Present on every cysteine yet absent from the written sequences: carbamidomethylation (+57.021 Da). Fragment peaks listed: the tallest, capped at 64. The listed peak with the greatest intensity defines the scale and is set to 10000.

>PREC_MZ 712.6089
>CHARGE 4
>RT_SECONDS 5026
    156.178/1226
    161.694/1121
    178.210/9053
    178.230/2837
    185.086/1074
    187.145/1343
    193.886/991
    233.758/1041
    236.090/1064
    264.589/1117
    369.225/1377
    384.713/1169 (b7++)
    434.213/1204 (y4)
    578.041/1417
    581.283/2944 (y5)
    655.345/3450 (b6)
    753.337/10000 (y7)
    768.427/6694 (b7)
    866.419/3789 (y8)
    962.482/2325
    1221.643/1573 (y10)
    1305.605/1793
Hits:
  DLKPSNLLVNENCELK(+114.04)IGDFGMAR	highly likely
Mods: a diglycine remnant of ubiquitin on K16; Molecular formula: C121H199N35O40S2; Mass error: +0.3 ppm; Cleavages seen: 7 of 23; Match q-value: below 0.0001; Protein match: Mitogen-activated protein kinase 7 (MAPK7, Q13164); Precursor neutral mass: 2846.406 Da

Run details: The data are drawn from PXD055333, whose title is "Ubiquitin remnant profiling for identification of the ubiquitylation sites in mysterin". Species: Homo sapiens. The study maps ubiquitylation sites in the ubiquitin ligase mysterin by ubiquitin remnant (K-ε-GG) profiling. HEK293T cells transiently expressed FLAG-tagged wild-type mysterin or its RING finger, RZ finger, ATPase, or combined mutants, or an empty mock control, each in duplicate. Experimental condition: strain: HEK293T; material: cells; genotype: mysterin RZ finger mutant (H4509A) overexpression; extract: K-ε-GG ubiquitin remnant peptide enrichment. Protease: trypsin. The spectra come from Orbitrap Fusion Lumos, and fragmentation was by HCD.